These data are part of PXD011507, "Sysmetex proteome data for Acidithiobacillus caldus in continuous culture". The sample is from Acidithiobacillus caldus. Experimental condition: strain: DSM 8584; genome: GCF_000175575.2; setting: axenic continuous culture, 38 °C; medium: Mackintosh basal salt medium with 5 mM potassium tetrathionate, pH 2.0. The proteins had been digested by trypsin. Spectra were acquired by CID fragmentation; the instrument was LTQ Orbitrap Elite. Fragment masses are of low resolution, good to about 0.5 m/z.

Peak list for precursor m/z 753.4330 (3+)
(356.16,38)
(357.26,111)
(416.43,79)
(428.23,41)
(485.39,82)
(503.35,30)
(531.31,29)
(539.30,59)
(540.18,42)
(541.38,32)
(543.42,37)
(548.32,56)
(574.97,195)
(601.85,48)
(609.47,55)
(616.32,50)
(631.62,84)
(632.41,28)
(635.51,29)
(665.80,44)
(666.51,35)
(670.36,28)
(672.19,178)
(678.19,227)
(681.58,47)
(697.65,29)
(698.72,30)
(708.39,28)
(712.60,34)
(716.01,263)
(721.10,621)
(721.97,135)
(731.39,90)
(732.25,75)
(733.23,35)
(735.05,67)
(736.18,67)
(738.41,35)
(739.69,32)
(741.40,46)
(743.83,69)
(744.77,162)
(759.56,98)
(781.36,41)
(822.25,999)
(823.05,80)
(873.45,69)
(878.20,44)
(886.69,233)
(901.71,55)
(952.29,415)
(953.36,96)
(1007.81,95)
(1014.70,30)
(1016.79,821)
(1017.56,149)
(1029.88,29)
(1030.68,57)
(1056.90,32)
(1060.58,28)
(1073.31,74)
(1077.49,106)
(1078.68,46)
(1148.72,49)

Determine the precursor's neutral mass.
Multiplying (m/z − 1.00728) by 3 gives a neutral mass of 2257.277 Da.

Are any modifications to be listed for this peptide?
No, none to report.

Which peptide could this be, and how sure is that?
ILEMEPQSLHQRVPVILGAK (99%)

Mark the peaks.
y15^2+: 822.25
y18^2+: 1016.79
y17^2+: 952.29
y19^3+: 716.01
y16^2+: 886.69
y18^3+: 678.19
y18-H2O^3+: 672.19
b6^2+: 357.26
y18-H2O^2+: 1007.81
y19^2+: 1073.31
y11^2+: 609.47
b5: 616.32
b13^2+: 781.36
b3: 356.16

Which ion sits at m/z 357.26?
The peak at m/z 357.26 is assigned to b6^2+, which represents the first 6 residues (ILEMEP), charge 2+.

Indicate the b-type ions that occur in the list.
b3, b5, b6 and b13.

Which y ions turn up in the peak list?
y11, y15, y16, y17, y18 and y19.